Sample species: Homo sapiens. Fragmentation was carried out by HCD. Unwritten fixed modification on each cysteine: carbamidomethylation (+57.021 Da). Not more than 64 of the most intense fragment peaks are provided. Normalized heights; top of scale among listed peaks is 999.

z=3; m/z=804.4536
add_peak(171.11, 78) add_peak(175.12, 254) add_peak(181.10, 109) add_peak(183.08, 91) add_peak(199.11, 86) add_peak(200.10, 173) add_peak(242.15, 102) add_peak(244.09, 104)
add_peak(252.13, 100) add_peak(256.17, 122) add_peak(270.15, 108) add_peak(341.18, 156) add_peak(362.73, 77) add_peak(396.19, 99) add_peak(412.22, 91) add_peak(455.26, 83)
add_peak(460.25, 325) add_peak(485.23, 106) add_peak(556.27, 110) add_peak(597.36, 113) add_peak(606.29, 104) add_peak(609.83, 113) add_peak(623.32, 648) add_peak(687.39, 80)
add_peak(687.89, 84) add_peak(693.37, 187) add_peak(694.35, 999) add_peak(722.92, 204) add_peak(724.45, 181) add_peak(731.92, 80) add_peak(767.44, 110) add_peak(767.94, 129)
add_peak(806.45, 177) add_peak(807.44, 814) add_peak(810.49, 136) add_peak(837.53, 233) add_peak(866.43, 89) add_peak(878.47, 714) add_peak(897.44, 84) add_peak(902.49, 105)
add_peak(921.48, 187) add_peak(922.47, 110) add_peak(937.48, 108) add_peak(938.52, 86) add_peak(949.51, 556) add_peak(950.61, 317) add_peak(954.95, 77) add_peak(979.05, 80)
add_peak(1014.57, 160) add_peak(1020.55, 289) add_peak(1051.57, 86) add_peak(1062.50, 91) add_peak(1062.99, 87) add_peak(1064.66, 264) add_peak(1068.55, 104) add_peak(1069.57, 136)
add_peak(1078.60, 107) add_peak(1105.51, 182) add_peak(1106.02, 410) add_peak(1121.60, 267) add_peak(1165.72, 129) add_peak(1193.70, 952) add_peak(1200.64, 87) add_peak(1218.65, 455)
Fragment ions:
- y1, 175.12
- y4, 460.25
- y5, 623.32
- y6, 694.35
- y7, 807.44
- y8, 878.47
- y9, 949.51
- y10, 1020.55
- y11, 1121.60
- y12, 1218.65
- y12(2+), 609.83
- y18(2+), 979.05
- b3, 242.15
- b5, 455.26
- b7, 724.45
- b7(2+), 362.73
- b8, 837.53
- b9, 950.61
- b10, 1064.66
- b11, 1193.70
- b11(2+), 597.36
- b14(2+), 731.92
- b15(2+), 767.44
- y5-NH3, 606.29
- y12-H2O, 1200.64
- b13-H2O(2+), 687.39
- b13-NH3(2+), 687.89
- b14-H2O(2+), 722.92
- internal-GL, 171.11
- internal-PT-H2O, 181.10
- internal-PT, 199.11
- internal-NE, 244.09
- internal-PTA-H2O, 252.13
- internal-AAI, 256.17
- internal-PTA, 270.15
- internal-PTAA, 341.18
- internal-PTAAA, 412.22
- b15(2+) iso1, 767.94
Possible peptides:
1. AGLNVLRIINEPTAAAIAYGLDR: 99%
Monoisotopic mass: 2410.3332 Da
Precursor error: +2.4 ppm
Intensity explained: 74%
Observed mass: 2410.339 Da